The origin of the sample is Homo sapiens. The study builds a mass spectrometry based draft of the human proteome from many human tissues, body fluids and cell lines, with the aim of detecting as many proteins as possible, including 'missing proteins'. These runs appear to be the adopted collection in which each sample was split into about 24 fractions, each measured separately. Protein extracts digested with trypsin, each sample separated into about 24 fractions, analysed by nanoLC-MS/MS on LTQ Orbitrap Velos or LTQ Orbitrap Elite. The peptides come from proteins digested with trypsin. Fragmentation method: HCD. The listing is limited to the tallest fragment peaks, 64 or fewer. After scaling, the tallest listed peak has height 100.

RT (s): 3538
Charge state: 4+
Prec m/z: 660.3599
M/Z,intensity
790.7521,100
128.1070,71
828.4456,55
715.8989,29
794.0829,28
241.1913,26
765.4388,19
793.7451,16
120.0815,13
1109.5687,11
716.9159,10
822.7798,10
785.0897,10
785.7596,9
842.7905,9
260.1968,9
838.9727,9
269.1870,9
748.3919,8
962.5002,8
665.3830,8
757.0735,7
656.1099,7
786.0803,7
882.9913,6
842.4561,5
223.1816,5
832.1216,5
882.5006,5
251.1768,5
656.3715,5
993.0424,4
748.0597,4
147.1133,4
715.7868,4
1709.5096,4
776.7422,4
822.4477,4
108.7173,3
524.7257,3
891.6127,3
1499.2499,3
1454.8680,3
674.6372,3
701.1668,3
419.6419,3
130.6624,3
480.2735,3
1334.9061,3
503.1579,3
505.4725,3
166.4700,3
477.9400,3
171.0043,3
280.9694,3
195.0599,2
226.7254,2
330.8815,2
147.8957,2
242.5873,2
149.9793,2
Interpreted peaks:
- y1, 147.11
- y2, 260.20
- y11++, 665.38
- y12++, 715.90
- y13++, 765.44
- y14++, 838.97
- y15++, 882.50
- y19+++, 757.07
- y20+++, 790.75
- y21+++, 828.45
- b2, 269.19
- b8, 962.50
- b9, 1109.57
- b20+++, 793.75
- y11-H2O++, 656.37
- b2-H2O, 251.18
- a1, 128.11
- a2, 241.19
- parent-NH3++++, 656.11
- imm. F, 120.08
- b20+++ isotope, 794.08
Candidates, best first:
- (ac)-ILTERGYSFVTTAEREIVRDIK: probable
PTMs: acetylation on the N-terminus; Mass error: -0.8 ppm; Matched intensity: 72%; Cleavages seen: 10 of 21; Neutral mass: 2637.410 Da; Residues whose order the peaks leave open: E4-Y7, T12-D20